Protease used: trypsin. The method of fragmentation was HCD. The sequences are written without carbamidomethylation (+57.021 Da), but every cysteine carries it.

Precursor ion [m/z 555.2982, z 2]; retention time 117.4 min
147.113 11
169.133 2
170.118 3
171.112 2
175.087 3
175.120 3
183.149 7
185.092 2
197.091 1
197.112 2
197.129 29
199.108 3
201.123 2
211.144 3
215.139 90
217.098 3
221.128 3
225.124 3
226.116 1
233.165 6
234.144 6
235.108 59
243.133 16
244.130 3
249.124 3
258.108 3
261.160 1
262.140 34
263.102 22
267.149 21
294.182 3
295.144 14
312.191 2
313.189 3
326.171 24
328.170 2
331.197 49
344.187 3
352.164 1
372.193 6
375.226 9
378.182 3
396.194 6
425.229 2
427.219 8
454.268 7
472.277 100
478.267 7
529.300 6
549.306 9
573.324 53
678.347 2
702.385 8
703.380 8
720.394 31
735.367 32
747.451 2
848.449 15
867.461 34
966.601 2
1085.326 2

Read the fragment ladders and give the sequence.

Precursor neutral mass is 1108.582 Da (m/z 555.2982, charge state 2+).

y series from the C-terminal end, starting value H2O + H+ (19.018):
y1 147.113: +128.095 = K
y2 262.140: +115.027 = D
y3 375.226: +113.086 = L/I
y4 472.277: +97.051 = P
y5 573.324: +101.047 = T
y6 720.394: +147.070 = F
y7 867.461: +147.067 = F
The last y ion falls 242.13 short of MH+, which corresponds to possibly E + L/I, or K + N

Series: b; read from: N-terminus; start: a proton (1.007):
b2 243.133: +242.126 = possibly E + L/I, or K + N
b? 735.367: +492.234 = an open gap
b? 848.449: +113.082 = L/I
From the final b ion to the full peptide (MH+, water subtracted): 243.13 = possibly D + K, or R + S

The steps fix {242.126}FFTPLDK, where a mass stands for residues that they leave open. Read L as L or I.

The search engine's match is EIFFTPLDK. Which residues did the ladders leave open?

EI accounts for the 242.126 gap (calc. 242.127).
Calculated mass 1108.580 Da; observed 1108.582 Da.

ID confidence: high, 99%
Fragment annotation:
y1	147.113
y2	262.140
y3	375.226
y4	472.277
y5	573.324
y6	720.394
y7	867.461
b2	243.133
b6	735.367
b7	848.449
y2-H2O	244.130
y4-H2O	454.268
y6-H2O	702.385
y7-H2O²⁺	425.229
b2-H2O	225.124
b3-H2O	372.193
a2	215.139
internal TP-CO	171.112
internal PL-CO	183.149
internal TP	199.108
internal PL	211.144
internal FT-CO	221.128
internal IF-CO	233.165
internal FT	249.124
internal IF	261.160
internal FF-CO	267.149
internal TPL-H2O	294.182
internal FF	295.144
internal TPL	312.191
internal PLD	326.171
internal FFT-H2O	378.182
internal FFT	396.194
internal TPLD	427.219
Looks chimeric with: DFLGEAFPSK [z=2] - y2 234.144, b2 263.102, y3 331.197, y4 478.267, y5 549.306, y6 678.347